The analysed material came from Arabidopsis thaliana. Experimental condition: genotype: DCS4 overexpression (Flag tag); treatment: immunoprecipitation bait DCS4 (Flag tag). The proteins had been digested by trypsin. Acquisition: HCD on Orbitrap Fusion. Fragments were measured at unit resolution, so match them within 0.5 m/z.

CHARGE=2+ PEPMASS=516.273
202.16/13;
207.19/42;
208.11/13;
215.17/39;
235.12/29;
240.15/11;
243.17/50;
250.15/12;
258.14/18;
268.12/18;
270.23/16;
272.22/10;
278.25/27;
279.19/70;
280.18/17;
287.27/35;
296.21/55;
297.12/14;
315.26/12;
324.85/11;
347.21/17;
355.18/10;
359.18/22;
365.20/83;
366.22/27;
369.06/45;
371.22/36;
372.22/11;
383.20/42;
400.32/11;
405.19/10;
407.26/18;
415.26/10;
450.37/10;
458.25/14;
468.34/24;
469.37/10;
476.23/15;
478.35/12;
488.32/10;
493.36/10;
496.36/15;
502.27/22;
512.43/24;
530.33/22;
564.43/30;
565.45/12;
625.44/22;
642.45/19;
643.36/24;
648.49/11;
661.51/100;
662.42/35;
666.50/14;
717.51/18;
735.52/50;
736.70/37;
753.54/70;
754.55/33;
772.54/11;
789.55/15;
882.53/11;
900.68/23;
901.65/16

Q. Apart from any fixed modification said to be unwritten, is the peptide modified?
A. No reportable modification.

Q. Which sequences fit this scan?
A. IEQPPTSFL [near certain, 99%]

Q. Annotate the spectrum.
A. 215.17 a_2, 243.17 b_2, 279.19 y_2, 371.22 b_3, 372.22 b_3 M+1, 450.37 b_4-18, 468.34 b_4, 469.37 b_4 M+1, 564.43 y_5, 648.49 b_6-18, 661.51 y_6, 662.42 y_6 M+1, 666.50 b_6, 735.52 b_7-18, 753.54 b_7, 754.55 b_7 M+1, 789.55 y_7, 882.53 b_8-18